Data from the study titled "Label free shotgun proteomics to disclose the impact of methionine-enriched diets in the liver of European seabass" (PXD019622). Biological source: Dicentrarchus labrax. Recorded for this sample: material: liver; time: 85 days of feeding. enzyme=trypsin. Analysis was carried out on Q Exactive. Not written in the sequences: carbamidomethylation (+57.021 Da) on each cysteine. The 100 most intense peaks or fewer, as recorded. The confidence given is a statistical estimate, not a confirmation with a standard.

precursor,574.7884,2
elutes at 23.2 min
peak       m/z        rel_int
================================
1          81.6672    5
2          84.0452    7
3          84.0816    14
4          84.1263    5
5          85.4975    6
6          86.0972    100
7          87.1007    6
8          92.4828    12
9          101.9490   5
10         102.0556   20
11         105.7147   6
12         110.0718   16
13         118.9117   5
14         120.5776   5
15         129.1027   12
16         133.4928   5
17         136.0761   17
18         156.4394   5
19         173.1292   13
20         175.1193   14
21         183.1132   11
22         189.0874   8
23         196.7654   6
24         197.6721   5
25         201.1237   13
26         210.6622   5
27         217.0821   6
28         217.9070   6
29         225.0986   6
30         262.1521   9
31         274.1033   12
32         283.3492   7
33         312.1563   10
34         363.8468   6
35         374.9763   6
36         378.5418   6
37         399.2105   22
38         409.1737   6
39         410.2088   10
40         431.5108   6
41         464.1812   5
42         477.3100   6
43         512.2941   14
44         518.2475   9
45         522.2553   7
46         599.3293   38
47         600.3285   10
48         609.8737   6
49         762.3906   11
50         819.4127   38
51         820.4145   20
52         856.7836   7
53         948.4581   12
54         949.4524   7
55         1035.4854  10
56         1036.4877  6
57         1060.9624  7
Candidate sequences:
#1 LSEGYSIHSR	0.99
Modified residues: none
Molecular formula: C49H77N15O17
Monoisotopic mass: 1147.5622 Da
Precursor error: +0.1 ppm
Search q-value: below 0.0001
Residues the ladder does not order: none
Ion assignments: 84.0452 [E-18 immonium], 86.0972 [L/I immonium], 87.1007 [L/I immonium isotope], 102.0556 [E immonium], 110.0718 [H immonium], 136.0761 [Y immonium], 173.1292 [a2], 175.1193 [y1], 183.1132 [b2-18], 189.0874 [internal SE-28], 201.1237 [b2], 217.0821 [internal SE], 225.0986 [internal HS], 262.1521 [y2], 274.1033 [internal SEG], 312.1563 [b3-18], 399.2105 [y3], 410.2088 [y7^2], 512.2941 [y4], 518.2475 [y9^2], 599.3293 [y5], 600.3285 [y5 isotope], 762.3906 [y6], 819.4127 [y7], 820.4145 [y7 isotope], 948.4581 [y8], 1035.4854 [y9], 1036.4877 [y9 isotope]